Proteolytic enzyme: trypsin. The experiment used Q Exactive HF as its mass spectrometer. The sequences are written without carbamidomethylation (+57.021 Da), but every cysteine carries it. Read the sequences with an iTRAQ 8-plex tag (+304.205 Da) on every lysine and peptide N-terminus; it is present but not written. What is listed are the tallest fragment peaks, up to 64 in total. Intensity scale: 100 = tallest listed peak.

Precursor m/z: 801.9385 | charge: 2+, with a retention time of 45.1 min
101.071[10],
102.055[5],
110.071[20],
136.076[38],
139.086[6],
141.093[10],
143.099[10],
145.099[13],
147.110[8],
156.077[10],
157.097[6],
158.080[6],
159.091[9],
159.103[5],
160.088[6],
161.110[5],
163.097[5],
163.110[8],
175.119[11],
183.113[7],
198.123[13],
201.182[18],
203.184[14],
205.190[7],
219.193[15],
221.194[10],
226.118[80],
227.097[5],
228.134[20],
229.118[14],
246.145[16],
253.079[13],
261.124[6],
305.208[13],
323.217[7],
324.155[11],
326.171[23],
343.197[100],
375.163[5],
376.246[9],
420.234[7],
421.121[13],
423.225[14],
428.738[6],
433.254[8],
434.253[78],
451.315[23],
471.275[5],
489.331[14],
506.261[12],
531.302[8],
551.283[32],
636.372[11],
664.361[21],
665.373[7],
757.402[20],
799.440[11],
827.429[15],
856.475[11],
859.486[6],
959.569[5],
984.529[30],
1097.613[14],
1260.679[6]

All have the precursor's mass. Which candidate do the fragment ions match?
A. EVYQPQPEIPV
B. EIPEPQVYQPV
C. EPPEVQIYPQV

Which one? C, EPPEVQIYPQV. Per candidate, the matched b and y ions number 1 for A, 5 for B and 10 for C.

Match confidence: 99%
Identified fragments: 246.145 = y2 | 343.197 = y3 | 506.261 = y4 | 434.253 = b1 | 531.302 = b2 | 757.402 = b4 | 856.475 = b5 | 984.529 = b6 | 1097.613 = b7 | 1260.679 = b8 | 228.134 = y2-H2O | 229.118 = y2-NH3 | 326.171 = y3-NH3 | 324.155 = int PPE | 423.225 = int PPEV | 551.283 = int PPEVQ | 664.361 = int PPEVQI | 101.071 = immonium Q | 102.055 = immonium E | 136.076 = immonium Y